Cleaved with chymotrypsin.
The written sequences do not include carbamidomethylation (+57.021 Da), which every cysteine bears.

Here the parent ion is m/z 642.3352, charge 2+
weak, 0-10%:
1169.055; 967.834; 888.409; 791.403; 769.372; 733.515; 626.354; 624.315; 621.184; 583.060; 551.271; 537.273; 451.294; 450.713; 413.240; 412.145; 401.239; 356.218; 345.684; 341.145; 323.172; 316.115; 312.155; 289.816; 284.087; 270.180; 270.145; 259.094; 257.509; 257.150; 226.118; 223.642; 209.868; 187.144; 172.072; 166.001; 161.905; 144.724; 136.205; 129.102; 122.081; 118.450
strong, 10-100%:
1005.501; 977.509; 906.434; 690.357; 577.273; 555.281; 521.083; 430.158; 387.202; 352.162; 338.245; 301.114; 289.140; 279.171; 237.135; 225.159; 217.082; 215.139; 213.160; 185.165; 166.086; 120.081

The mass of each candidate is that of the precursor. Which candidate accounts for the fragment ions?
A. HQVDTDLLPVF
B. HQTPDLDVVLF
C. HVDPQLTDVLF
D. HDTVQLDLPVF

Candidate C: HVDPQLTDVLF. The number of matched b and y ions is 1 for A, 4 for B, 11 for C and 1 for D.

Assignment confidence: 99%
Identified fragments: 166.086 y1, 279.171 y2, 237.135 b2, 352.162 b3, 577.273 b5, 289.140 b5++, 690.357 b6, 345.684 b6++, 791.403 b7, 906.434 b8, 1005.501 b9, 387.202 b7-H2O++, 977.509 a9, 185.165 int VL-CO, 187.144 int LT-CO, 213.160 int VL, 215.139 int LT, 217.082 int TD, 226.118 int PQ, 312.155 int VDP, 341.145 int DPQ, 555.281 int PQLTD, 120.081 F immonium